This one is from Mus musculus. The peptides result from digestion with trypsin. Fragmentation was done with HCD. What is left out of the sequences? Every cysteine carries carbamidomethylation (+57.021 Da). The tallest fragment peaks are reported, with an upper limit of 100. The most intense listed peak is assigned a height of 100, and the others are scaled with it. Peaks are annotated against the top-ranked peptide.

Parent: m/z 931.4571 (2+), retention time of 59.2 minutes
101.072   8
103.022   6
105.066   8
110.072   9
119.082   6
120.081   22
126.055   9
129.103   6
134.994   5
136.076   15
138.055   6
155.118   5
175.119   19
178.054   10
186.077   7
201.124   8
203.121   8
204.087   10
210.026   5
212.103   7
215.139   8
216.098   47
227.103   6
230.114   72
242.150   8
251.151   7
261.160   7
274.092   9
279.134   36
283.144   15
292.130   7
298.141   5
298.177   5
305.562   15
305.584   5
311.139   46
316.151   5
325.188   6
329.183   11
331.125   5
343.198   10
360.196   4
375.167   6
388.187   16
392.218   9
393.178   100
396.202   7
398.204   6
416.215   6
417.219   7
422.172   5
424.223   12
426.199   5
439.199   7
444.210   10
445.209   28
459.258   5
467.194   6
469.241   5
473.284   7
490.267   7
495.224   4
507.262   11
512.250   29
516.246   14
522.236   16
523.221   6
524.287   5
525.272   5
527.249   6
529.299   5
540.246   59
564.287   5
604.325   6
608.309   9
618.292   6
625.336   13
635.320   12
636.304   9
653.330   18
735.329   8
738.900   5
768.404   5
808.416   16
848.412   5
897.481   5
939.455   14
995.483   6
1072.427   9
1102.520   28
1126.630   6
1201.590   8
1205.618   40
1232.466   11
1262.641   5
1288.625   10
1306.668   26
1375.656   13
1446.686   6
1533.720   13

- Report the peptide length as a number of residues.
  The peptide is 17 residues long.

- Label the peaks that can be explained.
  101.072: imm. Q; 120.081: imm. F; 136.076: imm. Y; 175.119: y1; 216.098: b2; 329.183: b3; 398.204: b4-18; 416.215: b4; 469.241: b5-18; 473.284: y4; 604.325: y5; 636.304: y11-17^2+; 808.416: y7; 939.455: y8; 1102.520: y9; 1201.590: y10; 1288.625: y11; 1375.656: y12; 1533.720: y14

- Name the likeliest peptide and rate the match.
  SQISASSVYMGFMGLQR
How sure: probable, 90%

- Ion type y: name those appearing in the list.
  y1, y4, y5, y7, y8, y9, y10, y11, y12 and y14.

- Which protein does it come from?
  Lactadherin (Mfge8, P21956), residues 162 to 178 (other genes whose proteins hold it: 1).

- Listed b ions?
  b2, b3 and b4.

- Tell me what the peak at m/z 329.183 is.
  m/z 329.183, ion b3, the first 3 residues (SQI), charge 1+.